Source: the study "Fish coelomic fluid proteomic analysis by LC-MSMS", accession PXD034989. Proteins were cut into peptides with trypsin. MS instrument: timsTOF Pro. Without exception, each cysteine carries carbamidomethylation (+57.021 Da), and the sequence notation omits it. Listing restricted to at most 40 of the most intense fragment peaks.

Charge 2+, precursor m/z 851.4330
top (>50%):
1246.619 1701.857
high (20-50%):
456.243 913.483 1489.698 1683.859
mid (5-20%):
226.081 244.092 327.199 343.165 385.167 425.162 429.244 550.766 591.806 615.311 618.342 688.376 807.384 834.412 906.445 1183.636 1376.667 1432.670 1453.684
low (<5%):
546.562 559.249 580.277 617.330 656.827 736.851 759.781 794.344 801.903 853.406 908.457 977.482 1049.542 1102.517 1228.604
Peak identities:
m/z 617.330: y5
m/z 688.376: y6
m/z 906.445: y8
m/z 977.482: y9
m/z 1246.619: y12
m/z 1489.698: y14
m/z 801.903: y15++
m/z 327.199: b3
m/z 456.243: b4
m/z 913.483: y9-CH4SO
m/z 1228.604: y12-H2O
m/z 736.851: y14-NH3++
m/z 1701.857: precursor
m/z 226.081: int(NE-H2O)
m/z 244.092: int(NE)
m/z 559.249: int(PTAAAM[+15.9949])
Leading candidate: VINEPTAAAM[+15.9949]AYGLHK
Est. probability: 99%
PTMs: oxidation on M10
Explained intensity: 65%
Cleavages seen: 8 of 15
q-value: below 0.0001
Precursor neutral mass: 1700.851 Da
Order not fixed by the main ion series: P5-A7, A9-M10, Y12-K16